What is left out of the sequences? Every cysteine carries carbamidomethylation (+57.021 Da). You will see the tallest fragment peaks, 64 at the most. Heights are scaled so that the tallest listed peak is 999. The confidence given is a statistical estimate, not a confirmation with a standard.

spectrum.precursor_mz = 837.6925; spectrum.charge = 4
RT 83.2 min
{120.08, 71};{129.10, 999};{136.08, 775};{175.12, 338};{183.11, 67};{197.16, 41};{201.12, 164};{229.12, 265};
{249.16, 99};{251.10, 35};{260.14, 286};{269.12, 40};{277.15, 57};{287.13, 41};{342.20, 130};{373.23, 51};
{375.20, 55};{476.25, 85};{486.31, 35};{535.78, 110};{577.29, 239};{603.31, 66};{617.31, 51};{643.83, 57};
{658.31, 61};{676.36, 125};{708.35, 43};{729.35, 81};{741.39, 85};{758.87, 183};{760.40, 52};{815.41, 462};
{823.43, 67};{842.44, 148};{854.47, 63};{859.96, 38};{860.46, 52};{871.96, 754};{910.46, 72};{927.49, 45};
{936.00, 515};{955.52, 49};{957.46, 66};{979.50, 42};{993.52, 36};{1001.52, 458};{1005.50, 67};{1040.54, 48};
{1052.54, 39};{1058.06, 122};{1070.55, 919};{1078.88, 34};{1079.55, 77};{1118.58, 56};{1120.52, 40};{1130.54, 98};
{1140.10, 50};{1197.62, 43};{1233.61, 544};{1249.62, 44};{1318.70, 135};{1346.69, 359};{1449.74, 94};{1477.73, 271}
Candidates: {"LDLAGRDLTDYLMKILTERGYSFVTTAER": 0.99}
Modifications: none; Elemental formula: C148H239N39O47S; Precursor mass error: +5.3 ppm; Share of listed intensity explained: 82%; Neutral mass: 3346.741 Da; Residues the ladder does not order: A4-D7, G20-Y21, A27-E28
Annotation:
y(1) +R	175.12
y(3) +AE	375.20
y(4) +T	476.25
y(5) +T	577.29
y(6) +V	676.36
y(7) +F	823.43
y(8) +S	910.46
y(10) +GY	1130.54
y(11)(2+) +R	643.83
y(12)(2+) +E	708.35
y(13)(2+) +T	758.87
y(14)(2+) +L	815.41
y(15)(2+) +I	871.96
y(16)(2+) +K	936.00
y(17)(2+) +M	1001.52
y(18)(2+) +L	1058.06
y(27)(3+)	1040.54
y(28)(3+) +D	1078.88
b(2) +LD	229.12
b(3) +L	342.20
b(7)	741.39
b(8) +L	854.47
b(9) +T	955.52
b(10) +D	1070.55
b(10)(2+)	535.78
b(11) +Y	1233.61
b(11)(2+)	617.31
b(12) +L	1346.69
b(13) +M	1477.73
b(15)(2+) +KI	859.96
b(22)(3+)	842.44
y(2)-17	287.13
y(16)-17(2+)	927.49
b(10)-18	1052.54
a(2)	201.12
a(12)	1318.70
a(13)	1449.74
internal YL-28	249.16
internal YS	251.10
internal MK	260.14
internal YL	277.15
internal LMK	373.23
internal LMKI	486.31
immonium F	120.08
immonium Y	136.08
b(15)(2+) M+1	860.46

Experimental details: Origin (species): Homo sapiens. Recorded for this sample: clinical group: histologically normal; time: adult; material: rectum; extract: basic reversed-phase peptide fractionation; method: basic reversed-phase fractionation, LTQ Orbitrap Elite; fraction: 18. Proteins were digested with trypsin. For these spectra the fragmentation method was HCD.